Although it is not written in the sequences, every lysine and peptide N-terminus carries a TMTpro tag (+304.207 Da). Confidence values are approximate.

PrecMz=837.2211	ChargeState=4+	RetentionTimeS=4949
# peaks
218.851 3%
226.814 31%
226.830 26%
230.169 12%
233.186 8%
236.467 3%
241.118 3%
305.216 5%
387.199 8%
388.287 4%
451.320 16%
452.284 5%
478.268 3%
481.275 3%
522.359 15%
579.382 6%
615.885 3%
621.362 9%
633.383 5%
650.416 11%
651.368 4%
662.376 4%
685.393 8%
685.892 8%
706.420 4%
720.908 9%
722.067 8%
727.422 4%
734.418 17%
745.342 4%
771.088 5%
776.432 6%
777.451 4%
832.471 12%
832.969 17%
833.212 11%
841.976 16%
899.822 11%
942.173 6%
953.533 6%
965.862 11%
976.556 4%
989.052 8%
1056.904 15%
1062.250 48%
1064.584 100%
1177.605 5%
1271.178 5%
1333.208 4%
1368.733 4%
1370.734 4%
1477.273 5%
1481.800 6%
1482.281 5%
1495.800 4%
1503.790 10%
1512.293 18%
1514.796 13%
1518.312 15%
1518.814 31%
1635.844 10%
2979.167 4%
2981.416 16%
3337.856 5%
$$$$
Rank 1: FGGNEKQALELPRELFEEQAK (confidence 0.90)
Modified residues: only the fixed ones | Molecular formula: C132[13C]21H244N32[15N]6O44 | Precursor mass error: +0.1 ppm | Intensity explained: 25% | Bonds covered: 9 of 20 | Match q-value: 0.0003 | Neutral mass: 3344.855 Da
Matched peaks:
832.969: p-NH3⁴⁺
841.976: b10²⁺
451.320: y1
522.359: y2
832.471: y11²⁺
965.862: b20³⁺
650.416: y3
720.908: b8²⁺
621.362: b6²⁺
685.892: b7²⁺ isotope
685.393: b7²⁺
989.052: y14²⁺
942.173: b19³⁺
953.533: y13²⁺
633.383: y3-NH3
305.216: whole tag
452.284: b1
777.451: b9²⁺

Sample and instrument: The proteins had been digested by trypsin. The mass spectrometer used for acquisition was Orbitrap Fusion Lumos.